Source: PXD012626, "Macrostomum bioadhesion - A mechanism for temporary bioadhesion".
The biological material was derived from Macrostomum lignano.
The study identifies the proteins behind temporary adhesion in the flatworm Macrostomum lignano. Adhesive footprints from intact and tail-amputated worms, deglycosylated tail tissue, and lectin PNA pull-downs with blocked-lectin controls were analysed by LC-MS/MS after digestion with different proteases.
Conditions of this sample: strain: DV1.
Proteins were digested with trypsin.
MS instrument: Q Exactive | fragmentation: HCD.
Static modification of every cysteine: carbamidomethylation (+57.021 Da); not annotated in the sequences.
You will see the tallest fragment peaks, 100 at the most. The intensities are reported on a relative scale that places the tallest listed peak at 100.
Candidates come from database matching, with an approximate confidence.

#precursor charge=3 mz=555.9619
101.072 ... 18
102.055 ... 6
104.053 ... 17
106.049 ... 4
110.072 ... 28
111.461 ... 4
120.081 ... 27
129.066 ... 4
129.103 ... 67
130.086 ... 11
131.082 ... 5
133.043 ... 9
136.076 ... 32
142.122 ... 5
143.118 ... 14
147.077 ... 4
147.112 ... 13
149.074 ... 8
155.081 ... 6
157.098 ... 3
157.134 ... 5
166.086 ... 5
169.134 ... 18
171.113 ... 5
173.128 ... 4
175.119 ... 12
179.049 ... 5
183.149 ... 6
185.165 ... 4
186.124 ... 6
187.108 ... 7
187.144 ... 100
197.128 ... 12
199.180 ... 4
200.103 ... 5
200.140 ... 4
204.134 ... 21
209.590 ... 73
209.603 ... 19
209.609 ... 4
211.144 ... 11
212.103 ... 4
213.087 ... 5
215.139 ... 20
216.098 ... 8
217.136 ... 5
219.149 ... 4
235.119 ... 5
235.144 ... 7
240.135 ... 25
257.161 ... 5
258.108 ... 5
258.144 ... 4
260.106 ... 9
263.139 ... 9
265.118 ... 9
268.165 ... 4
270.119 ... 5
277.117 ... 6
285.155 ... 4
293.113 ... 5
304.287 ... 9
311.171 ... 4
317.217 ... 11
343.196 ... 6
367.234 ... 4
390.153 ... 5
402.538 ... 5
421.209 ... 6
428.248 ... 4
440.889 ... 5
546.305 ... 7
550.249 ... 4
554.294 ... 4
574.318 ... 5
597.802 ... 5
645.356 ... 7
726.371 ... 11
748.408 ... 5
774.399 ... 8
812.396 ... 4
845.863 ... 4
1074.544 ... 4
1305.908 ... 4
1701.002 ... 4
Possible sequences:
  TIEKYEKEAQELGK [0.99]
Modifications: none | Chemical formula: C73H120N18O26 | Theoretical neutral mass: 1664.8621 Da | Precursor error: +1.1 ppm | Explained intensity: 42% | Bonds covered: 8 of 13 | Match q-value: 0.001 | Precursor neutral mass: 1664.864 Da
Assigned peaks: 187.144 is a2, 129.103 is y1-H2O, 136.076 is Imm-Y, 204.134 is y2, 215.139 is b2, 101.072 is Imm-Q, 147.112 is y1, 197.128 is b2-H2O, 726.371 is y12++, 130.086 is y1-NH3, 317.217 is y3, 774.399 is y7, 645.356 is y6, 187.108 is y2-NH3, 186.124 is y2-H2O, 421.209 is int EKY, 102.055 is Imm-E, 574.318 is y5, 597.802 is y10++, 428.248 is y4-H2O, 550.249 is int EKYE, 1074.544 is b9-H2O